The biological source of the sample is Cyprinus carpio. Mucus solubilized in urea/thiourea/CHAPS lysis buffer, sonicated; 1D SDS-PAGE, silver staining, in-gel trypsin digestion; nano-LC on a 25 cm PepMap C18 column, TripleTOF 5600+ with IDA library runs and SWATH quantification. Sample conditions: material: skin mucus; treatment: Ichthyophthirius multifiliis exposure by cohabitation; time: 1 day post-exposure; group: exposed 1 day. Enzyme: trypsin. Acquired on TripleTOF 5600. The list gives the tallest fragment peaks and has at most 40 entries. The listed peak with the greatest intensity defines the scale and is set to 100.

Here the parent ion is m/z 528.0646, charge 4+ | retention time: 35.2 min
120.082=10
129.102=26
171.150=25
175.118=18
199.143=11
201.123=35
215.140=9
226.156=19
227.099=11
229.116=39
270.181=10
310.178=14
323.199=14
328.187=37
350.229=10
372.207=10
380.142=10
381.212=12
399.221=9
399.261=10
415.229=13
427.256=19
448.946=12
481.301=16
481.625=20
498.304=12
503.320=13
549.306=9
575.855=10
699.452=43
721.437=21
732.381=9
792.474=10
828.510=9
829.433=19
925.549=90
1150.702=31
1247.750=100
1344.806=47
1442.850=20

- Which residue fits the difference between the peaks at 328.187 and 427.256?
  The peaks are 99.069 apart, matching valine (V) with residue mass 99.068.

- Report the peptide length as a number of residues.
  The peptide is 20 residues long.

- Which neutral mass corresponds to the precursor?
  Applying (m/z − 1.00728) × 4 yields 2108.229 Da.

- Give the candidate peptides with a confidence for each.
  VVEVVAAPPPPKPEPVVTKR
Confidence: confident

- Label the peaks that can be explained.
  y1 = 175.118, y6 = 699.452, y6^2 = 350.229, y7 = 828.510, y8 = 925.549, y10 = 1150.702, y10^2 = 575.855, y11 = 1247.750, y12 = 1344.806, y12^3 = 448.946, y13^2 = 721.437, y15^2 = 792.474, b2 = 199.143, b3 = 328.187, b4 = 427.256, b3-H2O = 310.178, a2 = 171.150, a4 = 399.261, internal VT = 201.123, internal PK = 226.156, internal VVA = 270.181, internal PPKPE = 549.306

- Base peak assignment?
  m/z 1247.750 = y11; the last 11 residues (PPKPEPVVTKR), charge 1+.

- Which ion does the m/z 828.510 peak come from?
  m/z 828.510 corresponds to y7, i.e. the last 7 residues (EPVVTKR), charge 1+.

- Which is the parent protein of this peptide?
  IF rod domain-containing protein (LOC109047310, A0A8C2BDE3), residues 396 to 415.

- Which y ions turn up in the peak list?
  y1, y6, y7, y8, y10, y11, y12, y13 and y15.